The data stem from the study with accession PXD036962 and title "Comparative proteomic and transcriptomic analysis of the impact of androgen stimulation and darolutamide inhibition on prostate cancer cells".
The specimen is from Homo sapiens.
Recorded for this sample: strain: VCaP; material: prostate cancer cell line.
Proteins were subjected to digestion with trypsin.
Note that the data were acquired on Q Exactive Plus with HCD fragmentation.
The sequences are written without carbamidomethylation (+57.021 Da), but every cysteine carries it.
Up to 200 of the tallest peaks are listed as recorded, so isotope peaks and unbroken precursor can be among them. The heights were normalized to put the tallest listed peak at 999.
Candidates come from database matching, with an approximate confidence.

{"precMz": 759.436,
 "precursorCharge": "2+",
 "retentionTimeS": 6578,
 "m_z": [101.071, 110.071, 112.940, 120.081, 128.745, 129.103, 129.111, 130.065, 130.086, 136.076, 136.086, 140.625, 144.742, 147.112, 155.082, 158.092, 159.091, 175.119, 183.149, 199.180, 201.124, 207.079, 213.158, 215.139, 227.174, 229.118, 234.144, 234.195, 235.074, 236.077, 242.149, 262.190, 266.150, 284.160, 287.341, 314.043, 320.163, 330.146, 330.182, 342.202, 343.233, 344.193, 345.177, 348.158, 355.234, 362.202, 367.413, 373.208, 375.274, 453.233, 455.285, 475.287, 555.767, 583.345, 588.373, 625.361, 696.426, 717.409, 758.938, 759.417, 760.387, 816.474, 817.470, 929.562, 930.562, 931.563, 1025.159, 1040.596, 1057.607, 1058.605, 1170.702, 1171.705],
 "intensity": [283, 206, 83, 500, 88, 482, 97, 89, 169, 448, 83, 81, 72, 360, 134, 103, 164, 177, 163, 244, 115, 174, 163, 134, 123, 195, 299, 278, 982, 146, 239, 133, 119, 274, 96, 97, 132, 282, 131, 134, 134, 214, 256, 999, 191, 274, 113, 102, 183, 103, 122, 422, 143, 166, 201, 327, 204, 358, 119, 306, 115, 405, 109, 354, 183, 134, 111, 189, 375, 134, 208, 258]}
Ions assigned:
101.07,imm(Q)
129.10,y1-H2O
130.09,y1-NH3
147.11,y1
199.18,int(LL-CO)
201.12,int(SL)
207.08,a2
213.16,int(LV)
227.17,int(LL)
229.12,int(VE)
234.14,y2
235.07,b2
236.08,b2 M+1
242.15,int(LQ)
284.16,b3-CH4SO
320.16,a3
330.15,b3-H2O
342.20,int(LVE)
344.19,y3-H2O
345.18,y3-NH3
348.16,b3
355.23,int(LLQ)
362.20,y3
455.29,int(LVEI)
475.29,y4
588.37,y5
717.41,y6
816.47,y7
817.47,y7 M+1
929.56,y8
930.56,y8 M+1
931.56,y8 M+2
1040.60,y9-NH3
1170.70,y10
1171.71,y10 M+1
Likeliest peptide: M(ox)SLLQLVEILQSK
Conf.: almost certain
Other possibilities: n/a
Formula: C67H120N16O21S
Theoretical neutral mass: 1516.8535 Da
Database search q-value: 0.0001
Taxon: Homo sapiens
Order not shown by the fragments: M1-S2, L4-Q5